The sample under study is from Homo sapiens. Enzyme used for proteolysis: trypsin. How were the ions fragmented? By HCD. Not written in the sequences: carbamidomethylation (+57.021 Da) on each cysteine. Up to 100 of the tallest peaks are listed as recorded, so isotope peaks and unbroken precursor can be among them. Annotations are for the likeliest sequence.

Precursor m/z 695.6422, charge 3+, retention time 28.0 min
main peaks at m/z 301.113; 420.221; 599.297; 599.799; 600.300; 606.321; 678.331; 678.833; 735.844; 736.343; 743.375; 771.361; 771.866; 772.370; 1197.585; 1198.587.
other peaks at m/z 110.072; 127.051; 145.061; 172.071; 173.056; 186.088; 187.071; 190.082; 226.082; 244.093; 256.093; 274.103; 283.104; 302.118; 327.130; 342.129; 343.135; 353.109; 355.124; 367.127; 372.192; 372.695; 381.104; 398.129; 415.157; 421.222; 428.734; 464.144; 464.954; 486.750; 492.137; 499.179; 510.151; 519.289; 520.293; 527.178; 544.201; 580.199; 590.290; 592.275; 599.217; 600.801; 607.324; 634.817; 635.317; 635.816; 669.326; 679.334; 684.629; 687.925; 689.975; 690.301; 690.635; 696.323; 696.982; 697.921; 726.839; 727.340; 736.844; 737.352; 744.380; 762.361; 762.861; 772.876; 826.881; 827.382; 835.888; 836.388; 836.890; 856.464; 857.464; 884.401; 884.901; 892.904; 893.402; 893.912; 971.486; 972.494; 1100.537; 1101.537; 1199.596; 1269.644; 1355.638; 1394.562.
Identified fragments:
y4	420.221
y5	519.289
y6	606.321
y7	743.375
y7(2+)	372.192
y8	856.464
y8(2+)	428.734
y9	971.486
y10	1100.537
y11	1197.585
y11(2+)	599.297
y12(2+)	634.817
y13	1355.638
y13(2+)	678.331
y14(2+)	735.844
y15(2+)	771.361
y16(2+)	835.888
y17(2+)	892.904
b2	173.056
b3	301.113
b4	415.157
b5	544.201
y11-18(2+)	590.290
y13-18(2+)	669.326
y14-18(2+)	726.839
y14-17(2+)	727.340
y15-18(2+)	762.361
y16-18(2+)	826.881
y17-17(2+)	884.401
b3-18	283.104
b4-17	398.129
b5-17	527.178
a2	145.061
parent-17(3+)	689.975
internal GQ	186.088
internal AD	187.071
internal NE-18	226.082
internal NE	244.093
internal ADS-18	256.093
internal ADS	274.103
internal PED	342.129
internal PEDLH	592.275
immonium H	110.072
b3 13C	302.118
internal PED 13C	343.135
y7(2+) 13C	372.695
y4 13C	421.222
y5 13C	520.293
y11(2+) 13C	599.799
y11(2+) 13C2	600.300
y11(2+) 13C3	600.801
y6 13C	607.324
y12(2+) 13C	635.317
y12(2+) 13C2	635.816
y13(2+) 13C	678.833
y13(2+) 13C2	679.334
y14(2+) 13C	736.343
y14(2+) 13C2	736.844
y14(2+) 13C3	737.352
y7 13C	744.380
y15-18(2+) 13C	762.861
y15(2+) 13C	771.866
y15(2+) 13C2	772.370
y15(2+) 13C3	772.876
y16-18(2+) 13C	827.382
y16(2+) 13C	836.388
y16(2+) 13C2	836.890
y8 13C	857.464
y17-17(2+) 13C	884.901
y17(2+) 13C	893.402
y17(2+) 13C2	893.912
y9 13C	972.494
y10 13C	1101.537
y11 13C	1198.587
y11 13C2	1199.596
Proposed sequence: DGQNEADSAPEDLHSVGTSR
Confidence in the match: 99%
Alternative assignments: none in contention
Modifications: none
Precursor error: +0.2 ppm
Intensity explained: 90%
Protein: Protein FAM13C (FAM13C, Q8NE31)
Species: Homo sapiens
Precursor neutral mass: 2083.905 Da
Residues the ladder does not order: D1-G2, G17-R20